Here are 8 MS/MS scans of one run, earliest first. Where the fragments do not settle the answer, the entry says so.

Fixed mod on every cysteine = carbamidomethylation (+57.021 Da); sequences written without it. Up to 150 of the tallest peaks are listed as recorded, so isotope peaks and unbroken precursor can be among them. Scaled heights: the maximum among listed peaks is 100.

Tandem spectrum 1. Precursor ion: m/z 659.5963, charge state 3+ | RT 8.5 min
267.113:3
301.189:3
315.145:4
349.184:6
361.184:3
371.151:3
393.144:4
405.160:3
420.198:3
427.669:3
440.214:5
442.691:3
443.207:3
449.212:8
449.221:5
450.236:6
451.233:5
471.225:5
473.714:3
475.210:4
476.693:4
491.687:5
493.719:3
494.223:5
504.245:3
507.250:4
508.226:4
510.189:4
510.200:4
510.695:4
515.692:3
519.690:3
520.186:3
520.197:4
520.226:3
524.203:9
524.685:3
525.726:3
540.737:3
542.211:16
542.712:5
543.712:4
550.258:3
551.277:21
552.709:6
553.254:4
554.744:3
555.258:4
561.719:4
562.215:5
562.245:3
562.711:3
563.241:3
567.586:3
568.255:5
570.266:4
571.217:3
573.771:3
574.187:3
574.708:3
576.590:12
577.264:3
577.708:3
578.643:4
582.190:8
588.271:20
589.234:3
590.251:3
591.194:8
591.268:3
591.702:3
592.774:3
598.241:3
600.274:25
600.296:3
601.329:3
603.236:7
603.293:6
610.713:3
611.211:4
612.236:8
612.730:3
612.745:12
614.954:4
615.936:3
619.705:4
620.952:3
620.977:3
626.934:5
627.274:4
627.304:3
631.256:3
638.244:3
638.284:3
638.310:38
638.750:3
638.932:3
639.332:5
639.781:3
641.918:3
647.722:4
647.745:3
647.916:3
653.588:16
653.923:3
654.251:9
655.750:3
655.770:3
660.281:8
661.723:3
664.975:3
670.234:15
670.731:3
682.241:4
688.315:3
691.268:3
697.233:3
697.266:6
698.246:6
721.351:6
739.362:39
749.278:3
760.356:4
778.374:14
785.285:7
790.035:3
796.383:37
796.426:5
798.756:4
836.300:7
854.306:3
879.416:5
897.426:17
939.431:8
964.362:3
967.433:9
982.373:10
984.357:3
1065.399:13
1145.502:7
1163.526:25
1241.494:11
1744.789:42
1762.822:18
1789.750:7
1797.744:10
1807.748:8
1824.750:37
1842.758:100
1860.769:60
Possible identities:
- S[Phospho]RTGSESS[Phospho]QTGTSTTSSR 0.40
- SRTGS[Phospho]ESS[Phospho]QTGTSTTSSR 0.35
- SRT[Phospho]GSESS[Phospho]QTGTSTTSSR 0.15
- SRTGSES[Phospho]S[Phospho]QTGTSTTSSR 0.05
Protein: Eukaryotic translation initiation factor 4B (EIF4B, P23588)
Species: Homo sapiens
Labelled peaks, taking the likeliest candidate:
739.362 → y7+
638.310 → y6+
796.383 → y8+
600.274 → b6-H3PO4+
551.277 → y5+
897.426 → y9+
653.588 → precursor-H2O+++
542.211 → b10-H3PO4++
670.234 → b12++
778.374 → y8-H2O+
1241.494 → b12-H3PO4+
982.373 → b9-H3PO4+
582.190 → b10-H2O++
591.194 → b10++
785.285 → b7+
349.184 → y3+
698.246 → b6+
721.351 → y7-H2O+
450.236 → y4+
440.214 → y9-H2O++
542.712 → b10-H3PO4++ 13C
626.934 → precursor-H3PO4+++
879.416 → y9-H2O+
491.687 → b9-H3PO4++
471.225 → b5-H3PO4+
449.221 → y9++
627.274 → precursor-H3PO4+++ 13C
611.211 → b11-H2O++ 13C
393.144 → b7++
619.705 → b11++
631.256 → y12-H2O++
610.713 → b11-H2O++
361.184 → y7-H2O++
653.923 → precursor-H2O+++ 13C
854.306 → b8-H3PO4+
591.268 → y12-H3PO4++
661.723 → b12-NH3++
504.245 → y10-H2O++
670.731 → b12++ 13C

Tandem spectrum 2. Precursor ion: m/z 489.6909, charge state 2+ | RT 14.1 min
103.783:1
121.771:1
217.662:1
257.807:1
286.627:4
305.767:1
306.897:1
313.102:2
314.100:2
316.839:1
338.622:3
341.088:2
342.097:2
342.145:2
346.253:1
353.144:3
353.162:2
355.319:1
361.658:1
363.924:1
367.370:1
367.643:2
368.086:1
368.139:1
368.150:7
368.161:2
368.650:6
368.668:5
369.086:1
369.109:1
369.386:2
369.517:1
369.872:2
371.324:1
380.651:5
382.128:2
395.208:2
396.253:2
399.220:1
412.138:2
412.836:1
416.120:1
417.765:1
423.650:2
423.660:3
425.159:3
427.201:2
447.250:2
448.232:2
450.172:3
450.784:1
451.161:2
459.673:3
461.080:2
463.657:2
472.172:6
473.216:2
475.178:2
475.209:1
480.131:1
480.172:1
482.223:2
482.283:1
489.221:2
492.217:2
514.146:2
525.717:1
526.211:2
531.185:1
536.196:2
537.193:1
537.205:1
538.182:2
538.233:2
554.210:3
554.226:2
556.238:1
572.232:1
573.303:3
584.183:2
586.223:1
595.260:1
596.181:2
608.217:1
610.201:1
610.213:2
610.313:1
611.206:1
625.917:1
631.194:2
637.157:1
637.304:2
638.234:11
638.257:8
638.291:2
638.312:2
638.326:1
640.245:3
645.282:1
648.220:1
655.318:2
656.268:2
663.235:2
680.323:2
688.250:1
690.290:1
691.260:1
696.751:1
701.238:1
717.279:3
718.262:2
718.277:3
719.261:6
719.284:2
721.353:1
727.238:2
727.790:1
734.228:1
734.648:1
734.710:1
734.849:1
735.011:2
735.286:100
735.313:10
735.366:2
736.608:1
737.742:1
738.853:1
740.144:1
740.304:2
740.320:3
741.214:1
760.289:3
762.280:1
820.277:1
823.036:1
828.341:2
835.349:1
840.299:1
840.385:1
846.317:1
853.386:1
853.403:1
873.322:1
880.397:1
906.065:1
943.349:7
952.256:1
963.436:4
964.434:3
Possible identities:
- DQPY[Phospho]GRY 0.45
- DQPYGRY[Phospho] 0.40
- anything else 0.15
Protein: KH domain-containing, RNA-binding, signal transduction-associated protein 3 (KHDRBS3, O75525)
Species: Homo sapiens
Labelled peaks, taking the likeliest candidate:
735.286 → y5+
638.234 → y4+
368.150 → y5++
368.650 → y5++ 13C
423.660 → y6-NH3++
718.262 → y5-NH3+
584.183 → b4+
395.208 → y3+
846.317 → y6-NH3+

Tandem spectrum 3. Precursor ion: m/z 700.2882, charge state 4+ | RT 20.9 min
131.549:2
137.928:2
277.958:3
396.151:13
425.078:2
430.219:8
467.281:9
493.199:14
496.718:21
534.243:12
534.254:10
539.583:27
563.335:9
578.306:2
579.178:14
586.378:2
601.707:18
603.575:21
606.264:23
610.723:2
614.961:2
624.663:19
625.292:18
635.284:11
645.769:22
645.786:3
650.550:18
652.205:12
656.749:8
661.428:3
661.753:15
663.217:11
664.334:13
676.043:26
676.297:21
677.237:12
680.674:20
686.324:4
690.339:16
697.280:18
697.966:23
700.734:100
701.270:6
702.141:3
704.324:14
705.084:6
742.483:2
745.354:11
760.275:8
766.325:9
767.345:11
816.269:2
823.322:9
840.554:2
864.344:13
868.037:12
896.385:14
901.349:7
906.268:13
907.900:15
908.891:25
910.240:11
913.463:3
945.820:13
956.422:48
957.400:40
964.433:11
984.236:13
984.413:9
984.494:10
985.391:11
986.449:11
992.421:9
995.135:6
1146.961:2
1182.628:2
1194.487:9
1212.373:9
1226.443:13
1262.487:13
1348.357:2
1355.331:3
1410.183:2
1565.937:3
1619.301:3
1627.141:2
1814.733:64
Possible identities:
- VTRS[Phospho]PS[Phospho]PVPQEEHSDPEMTEEEK 0.70
- VT[Phospho]RSPS[Phospho]PVPQEEHSDPEMTEEEK 0.10
- VT[Phospho]RS[Phospho]PSPVPQEEHSDPEMTEEEK 0.10
Protein: Arginine/serine-rich protein PNISR (PNISR, Q8TF01)
Species: Homo sapiens
Labelled peaks, taking the likeliest candidate:
1814.733 → y15+
957.400 → y16++
496.718 → y8++
534.243 → y4+
635.284 → y5+
766.325 → y6+
992.421 → y8+
1194.487 → y10+
984.413 → b8+

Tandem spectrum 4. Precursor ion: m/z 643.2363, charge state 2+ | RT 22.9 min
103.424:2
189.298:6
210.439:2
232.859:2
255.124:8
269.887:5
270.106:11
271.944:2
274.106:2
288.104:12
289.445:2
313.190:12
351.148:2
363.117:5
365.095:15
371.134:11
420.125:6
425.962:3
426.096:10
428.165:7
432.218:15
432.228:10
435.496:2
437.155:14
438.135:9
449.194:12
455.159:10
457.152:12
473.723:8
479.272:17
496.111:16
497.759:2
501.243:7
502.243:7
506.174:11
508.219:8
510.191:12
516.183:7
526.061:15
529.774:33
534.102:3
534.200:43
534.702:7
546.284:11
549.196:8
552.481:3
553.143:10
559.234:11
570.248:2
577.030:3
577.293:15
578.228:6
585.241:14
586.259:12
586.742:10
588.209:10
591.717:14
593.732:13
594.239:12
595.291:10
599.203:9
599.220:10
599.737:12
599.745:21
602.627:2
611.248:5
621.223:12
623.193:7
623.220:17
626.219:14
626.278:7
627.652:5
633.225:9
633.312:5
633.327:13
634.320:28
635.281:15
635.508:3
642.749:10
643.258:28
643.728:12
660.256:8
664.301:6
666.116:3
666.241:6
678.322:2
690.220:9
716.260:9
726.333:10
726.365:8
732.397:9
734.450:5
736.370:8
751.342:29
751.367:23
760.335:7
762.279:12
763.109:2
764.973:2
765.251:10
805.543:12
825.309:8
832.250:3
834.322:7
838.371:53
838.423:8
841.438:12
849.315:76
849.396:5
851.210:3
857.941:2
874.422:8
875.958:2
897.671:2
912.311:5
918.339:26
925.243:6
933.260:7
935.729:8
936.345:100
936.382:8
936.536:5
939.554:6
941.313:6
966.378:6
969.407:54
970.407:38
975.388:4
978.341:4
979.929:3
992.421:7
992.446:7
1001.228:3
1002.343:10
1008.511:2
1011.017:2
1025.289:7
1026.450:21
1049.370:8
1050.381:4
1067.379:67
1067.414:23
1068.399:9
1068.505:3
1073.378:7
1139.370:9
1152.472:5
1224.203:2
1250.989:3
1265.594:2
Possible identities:
- SMMSSYS[Phospho]AADR 0.99
Chemical formula: C47H77N14O22PS2
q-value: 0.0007
Protein: Protein SON (SON, P18583)
Species: Homo sapiens
Labelled peaks:
936.345 → y8+
849.315 → y7+
1067.379 → y9+
969.407 → y9-H3PO4+
838.371 → y8-H3PO4+
534.200 → y9++
970.407 → y9-H3PO4+ 13C
751.342 → y7-H3PO4+
918.339 → y8-H2O+
432.218 → y4+
437.155 → b4+
762.279 → y6+
506.174 → b5-H2O+
599.220 → y5+
1049.370 → y9-H2O+
501.243 → y5-H3PO4+
534.702 → y9++ 13C
664.301 → y6-H3PO4+
1050.381 → y9-H2O+ 13C

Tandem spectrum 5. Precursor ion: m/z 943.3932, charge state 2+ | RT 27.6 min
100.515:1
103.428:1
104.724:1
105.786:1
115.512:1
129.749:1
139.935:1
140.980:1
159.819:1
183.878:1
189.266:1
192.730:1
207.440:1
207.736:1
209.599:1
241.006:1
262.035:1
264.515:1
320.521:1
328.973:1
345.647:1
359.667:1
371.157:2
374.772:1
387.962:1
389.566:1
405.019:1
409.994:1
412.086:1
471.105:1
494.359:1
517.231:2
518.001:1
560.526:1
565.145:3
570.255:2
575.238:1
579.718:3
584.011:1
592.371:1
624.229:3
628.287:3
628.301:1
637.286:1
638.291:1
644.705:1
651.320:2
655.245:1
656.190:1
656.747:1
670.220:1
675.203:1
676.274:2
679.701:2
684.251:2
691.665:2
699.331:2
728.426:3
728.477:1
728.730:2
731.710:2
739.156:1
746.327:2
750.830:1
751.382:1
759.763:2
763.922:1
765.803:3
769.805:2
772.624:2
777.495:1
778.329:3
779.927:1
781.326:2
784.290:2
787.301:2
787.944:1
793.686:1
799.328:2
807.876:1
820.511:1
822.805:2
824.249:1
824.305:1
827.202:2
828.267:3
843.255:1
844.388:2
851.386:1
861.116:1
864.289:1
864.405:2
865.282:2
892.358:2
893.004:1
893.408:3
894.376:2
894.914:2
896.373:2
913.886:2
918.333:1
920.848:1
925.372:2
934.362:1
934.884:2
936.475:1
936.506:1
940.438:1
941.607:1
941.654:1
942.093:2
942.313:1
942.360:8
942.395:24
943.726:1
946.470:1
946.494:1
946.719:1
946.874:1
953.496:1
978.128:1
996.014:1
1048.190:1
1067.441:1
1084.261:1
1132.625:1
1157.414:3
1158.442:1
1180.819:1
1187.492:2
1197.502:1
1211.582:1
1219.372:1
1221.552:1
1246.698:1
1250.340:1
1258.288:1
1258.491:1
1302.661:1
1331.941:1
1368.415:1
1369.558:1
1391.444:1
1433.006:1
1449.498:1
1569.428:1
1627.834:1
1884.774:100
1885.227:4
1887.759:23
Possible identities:
- HHNQPY[Phospho]CGIAPY[Phospho]IR 0.60
- anything else 0.40
Labelled peaks:
628.287 → y4+
934.884 → precursor-NH3++
371.157 → b3-H2O+
517.231 → b4+
699.331 → y5+
934.362 → precursor-H2O++
1369.558 → y10+
1258.491 → b10+

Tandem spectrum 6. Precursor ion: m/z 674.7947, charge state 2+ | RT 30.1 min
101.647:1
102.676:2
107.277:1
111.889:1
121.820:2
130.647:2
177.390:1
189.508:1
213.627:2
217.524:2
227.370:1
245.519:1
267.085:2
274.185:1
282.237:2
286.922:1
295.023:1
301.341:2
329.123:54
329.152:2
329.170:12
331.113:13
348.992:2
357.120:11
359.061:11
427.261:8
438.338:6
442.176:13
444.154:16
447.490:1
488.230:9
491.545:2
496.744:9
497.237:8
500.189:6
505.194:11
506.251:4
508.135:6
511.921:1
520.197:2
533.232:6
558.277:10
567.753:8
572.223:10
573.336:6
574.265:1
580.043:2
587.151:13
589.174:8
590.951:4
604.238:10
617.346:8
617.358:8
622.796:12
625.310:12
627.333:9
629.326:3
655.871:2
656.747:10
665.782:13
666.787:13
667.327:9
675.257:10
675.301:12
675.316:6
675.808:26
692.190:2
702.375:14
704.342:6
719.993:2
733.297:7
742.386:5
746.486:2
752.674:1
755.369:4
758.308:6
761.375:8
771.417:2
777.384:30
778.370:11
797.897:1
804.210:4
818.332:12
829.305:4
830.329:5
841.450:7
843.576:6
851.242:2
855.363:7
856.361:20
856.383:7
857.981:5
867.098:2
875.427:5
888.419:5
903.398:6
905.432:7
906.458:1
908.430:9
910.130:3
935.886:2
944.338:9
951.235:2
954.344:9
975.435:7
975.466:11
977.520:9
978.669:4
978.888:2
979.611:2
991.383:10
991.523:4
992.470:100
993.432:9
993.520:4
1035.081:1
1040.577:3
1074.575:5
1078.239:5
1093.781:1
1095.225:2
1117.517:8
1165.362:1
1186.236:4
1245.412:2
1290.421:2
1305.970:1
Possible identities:
- Y[Phospho]ISQCIDEIK 0.90
Chemical formula: C55H90N13O22PS
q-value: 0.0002
Protein: AP-3 complex subunit delta-1 (AP3D1, O14617)
Species: Homo sapiens
Labelled peaks:
992.470 → y8+
329.123 → a2+
777.384 → y6+
444.154 → b3+
665.782 → precursor-H2O++
357.120 → b2+
572.223 → b4+
488.230 → y8-NH3++
496.744 → y8++
617.346 → y5+
905.432 → y7+
975.435 → y8-NH3+
888.419 → y7-NH3+

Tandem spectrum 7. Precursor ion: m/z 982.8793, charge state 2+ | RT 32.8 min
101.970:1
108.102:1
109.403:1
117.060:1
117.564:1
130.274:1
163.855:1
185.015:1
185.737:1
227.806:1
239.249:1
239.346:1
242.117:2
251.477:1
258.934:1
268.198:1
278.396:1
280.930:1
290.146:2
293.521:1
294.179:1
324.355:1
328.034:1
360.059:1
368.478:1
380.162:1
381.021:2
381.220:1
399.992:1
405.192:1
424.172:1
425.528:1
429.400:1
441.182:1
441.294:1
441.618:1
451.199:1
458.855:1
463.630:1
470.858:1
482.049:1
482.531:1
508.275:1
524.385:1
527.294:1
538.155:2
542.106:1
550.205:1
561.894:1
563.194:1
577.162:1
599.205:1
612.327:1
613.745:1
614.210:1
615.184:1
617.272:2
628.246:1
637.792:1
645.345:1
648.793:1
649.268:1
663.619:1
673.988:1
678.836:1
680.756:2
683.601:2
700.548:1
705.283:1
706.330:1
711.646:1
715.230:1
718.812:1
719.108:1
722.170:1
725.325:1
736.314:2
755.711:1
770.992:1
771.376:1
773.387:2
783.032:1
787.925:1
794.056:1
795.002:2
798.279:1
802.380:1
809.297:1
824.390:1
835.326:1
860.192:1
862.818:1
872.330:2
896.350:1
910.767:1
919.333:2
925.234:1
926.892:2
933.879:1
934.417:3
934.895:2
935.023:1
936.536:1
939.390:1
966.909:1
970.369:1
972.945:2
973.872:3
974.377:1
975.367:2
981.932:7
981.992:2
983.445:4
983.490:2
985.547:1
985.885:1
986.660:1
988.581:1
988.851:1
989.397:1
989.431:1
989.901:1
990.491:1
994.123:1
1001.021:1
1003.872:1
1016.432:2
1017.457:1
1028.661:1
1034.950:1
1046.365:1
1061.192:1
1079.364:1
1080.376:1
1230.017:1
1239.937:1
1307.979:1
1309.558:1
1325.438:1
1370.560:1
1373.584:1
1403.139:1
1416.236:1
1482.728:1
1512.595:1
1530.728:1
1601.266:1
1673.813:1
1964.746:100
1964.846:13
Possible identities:
- GPSS[Phospho]EGPEEEDGEGFSFK 0.50
- GPS[Phospho]SEGPEEEDGEGFSFK 0.05
- anything else 0.45
Labelled peaks, taking the likeliest candidate:
1964.746 → precursor+
973.872 → precursor-H2O++
538.155 → b5+
242.117 → b3+
294.179 → y2+
577.162 → b6-H2O+
974.377 → precursor-H2O++ 13C
933.879 → precursor-H3PO4++
771.376 → y7+
705.283 → y13-H2O++
1079.364 → b10+
1080.376 → b10+ 13C
381.220 → y3+
1370.560 → y12+

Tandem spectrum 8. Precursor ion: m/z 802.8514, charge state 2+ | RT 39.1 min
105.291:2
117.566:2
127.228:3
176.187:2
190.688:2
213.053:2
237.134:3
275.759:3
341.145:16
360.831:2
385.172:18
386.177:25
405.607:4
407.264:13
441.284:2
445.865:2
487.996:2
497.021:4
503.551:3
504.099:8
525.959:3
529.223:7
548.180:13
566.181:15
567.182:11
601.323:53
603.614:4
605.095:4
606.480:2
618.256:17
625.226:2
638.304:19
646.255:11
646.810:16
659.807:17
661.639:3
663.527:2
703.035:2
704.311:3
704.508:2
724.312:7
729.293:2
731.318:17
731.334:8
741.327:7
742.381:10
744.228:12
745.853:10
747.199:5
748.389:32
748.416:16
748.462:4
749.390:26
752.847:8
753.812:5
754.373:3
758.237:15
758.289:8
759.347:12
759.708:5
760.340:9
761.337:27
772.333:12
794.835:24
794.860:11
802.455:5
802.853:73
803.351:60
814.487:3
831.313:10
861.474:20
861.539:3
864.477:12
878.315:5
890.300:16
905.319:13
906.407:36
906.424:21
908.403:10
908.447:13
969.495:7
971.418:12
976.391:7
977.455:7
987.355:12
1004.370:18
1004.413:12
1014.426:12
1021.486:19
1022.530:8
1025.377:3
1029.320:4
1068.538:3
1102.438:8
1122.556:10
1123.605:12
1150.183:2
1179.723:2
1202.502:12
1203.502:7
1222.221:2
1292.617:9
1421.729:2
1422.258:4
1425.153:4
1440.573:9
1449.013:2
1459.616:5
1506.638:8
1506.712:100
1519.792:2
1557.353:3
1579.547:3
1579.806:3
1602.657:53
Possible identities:
- VDS[Phospho]TTCLFPVEEK 0.55
- VDST[Phospho]TCLFPVEEK 0.40
Protein: Glutamine--fructose-6-phosphate aminotransferase [isomerizing] 1 (GFPT1, Q06210)
Species: Homo sapiens
Labelled peaks, taking the likeliest candidate:
802.853 → precursor++
803.351 → precursor++ 13C
601.323 → y5+
906.407 → b8-H3PO4+
748.389 → y6+
749.390 → y6+ 13C
861.474 → y7+
1021.486 → y8+
1004.370 → b8+
385.172 → b4-H3PO4+
646.810 → y11-H3PO4++
566.181 → b5-H2O+
759.347 → b7-H3PO4+
744.228 → b6+
567.182 → b5-H2O+ 13C
646.255 → b6-H3PO4+
1122.556 → y9+
1292.617 → y11-H3PO4+
1440.573 → b12-H2O+
976.391 → a8+

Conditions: Taxonomy: Homo sapiens. Recorded for this sample: strain: HEK293T; material: cell lysate; extract: TiO2 phosphopeptide enrichment. The sample was digested using trypsin.